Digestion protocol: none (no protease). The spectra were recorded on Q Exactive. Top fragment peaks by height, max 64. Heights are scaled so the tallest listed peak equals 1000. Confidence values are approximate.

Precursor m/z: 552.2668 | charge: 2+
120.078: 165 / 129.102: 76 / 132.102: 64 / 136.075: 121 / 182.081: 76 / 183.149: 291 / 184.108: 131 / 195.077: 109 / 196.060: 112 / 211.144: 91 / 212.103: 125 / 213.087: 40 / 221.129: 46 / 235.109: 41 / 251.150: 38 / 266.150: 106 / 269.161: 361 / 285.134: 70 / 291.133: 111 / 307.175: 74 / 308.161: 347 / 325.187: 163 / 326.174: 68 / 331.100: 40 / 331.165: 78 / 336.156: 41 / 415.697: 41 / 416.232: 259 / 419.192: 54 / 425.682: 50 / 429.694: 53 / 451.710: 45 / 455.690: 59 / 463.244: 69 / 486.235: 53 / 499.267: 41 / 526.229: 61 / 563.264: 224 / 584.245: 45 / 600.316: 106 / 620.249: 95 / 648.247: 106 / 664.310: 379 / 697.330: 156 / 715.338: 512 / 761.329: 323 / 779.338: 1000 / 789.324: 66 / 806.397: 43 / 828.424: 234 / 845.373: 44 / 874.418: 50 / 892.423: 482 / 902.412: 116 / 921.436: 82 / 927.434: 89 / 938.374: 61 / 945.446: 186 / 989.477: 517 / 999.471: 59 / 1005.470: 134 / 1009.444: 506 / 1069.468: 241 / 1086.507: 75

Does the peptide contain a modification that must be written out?
Yes, it carries oxidation on M6.

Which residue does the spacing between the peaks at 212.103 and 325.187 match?
Between the peaks lies a gap of 113.084, matching leucine or isoleucine (L/I), for which the residue mass is 113.084.

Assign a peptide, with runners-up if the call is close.
NPIDTM(+15.99)FHL, 99%

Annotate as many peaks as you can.
132.102: y1, 183.149: internal PI-CO, 184.108: a2, 195.077: b2-NH3, 211.144: internal PI, 212.103: b2, 251.150: y2-H2O, 269.161: y2, 285.134: internal FH, 307.175: b3-H2O, 308.161: b3-NH3, 325.187: b3, 326.174: internal PID, 416.232: y3, 486.235: y8-H2O++, 499.267: y4-CH4SO, 563.264: y4, 600.316: y5-CH4SO, 664.310: y5, 715.338: y6-CH4SO, 761.329: y6-H2O, 779.338: y6, 828.424: y7-CH4SO, 874.418: y7-H2O, 892.423: y7, 989.477: y8

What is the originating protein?
Solute carrier family 35 member C2 (SLC35C2, Q9NQQ7), residues 196 to 204.

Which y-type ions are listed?
y1, y2, y3, y4, y5, y6, y7 and y8.

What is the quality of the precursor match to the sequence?
Taking 552.2631 as the calculated m/z, the error equals +6.6 ppm.